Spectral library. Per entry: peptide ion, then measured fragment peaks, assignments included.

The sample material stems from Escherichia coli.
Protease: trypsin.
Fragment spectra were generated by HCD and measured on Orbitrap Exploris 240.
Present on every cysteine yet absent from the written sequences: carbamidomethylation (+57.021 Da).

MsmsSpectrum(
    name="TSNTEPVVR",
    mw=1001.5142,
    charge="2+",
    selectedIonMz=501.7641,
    ms2=[(116.0706, 179), (129.1025, 169), (130.0503, 62), (130.0867, 63), (138.0549, 63), (143.0818, 90), (147.0765, 57), (147.1129, 175), (149.0447, 203), (157.1337, 46), (161.0922, 310, "a2"), (167.0551, 123), (171.0762, 92, "b2-H2O"), (171.1129, 43), (175.1188, 283, "y1"), (185.1647, 259), (186.0884, 56), (187.1079, 999), (189.0866, 176, "b2"), (197.1294, 76), (199.0722, 50), (199.1807, 55), (202.0836, 58), (203.1031, 111), (213.1602, 78), (215.1383, 134), (216.0982, 91), (217.0824, 61), (221.0845, 64), (227.1761, 45), (231.0980, 43), (242.1510, 85), (244.1287, 144), (258.1098, 43), (260.1970, 52), (273.1208, 60), (281.0507, 204), (285.1190, 46, "b3-H2O"), (298.1400, 81), (299.0619, 356), (299.1328, 48), (303.1330, 46, "b3"), (344.9758, 113), (347.1693, 45), (359.0302, 61), (399.2191, 47), (415.0377, 180), (441.2532, 50), (453.2872, 45, "y4-NH3"), (460.2850, 55), (470.3084, 705, "y4"), (483.2592, 50), (484.2754, 180), (547.2504, 52), (599.3513, 197, "y5"), (661.2942, 133), (700.3969, 272, "y6"), (772.3203, 45), (790.3318, 323), (797.4241, 89, "y7-NH3"), (814.4430, 387, "y7"), (884.4553, 55, "y8-NH3"), (901.4771, 54, "y8"), (903.4155, 74)]
)
Confidence in the match: 99%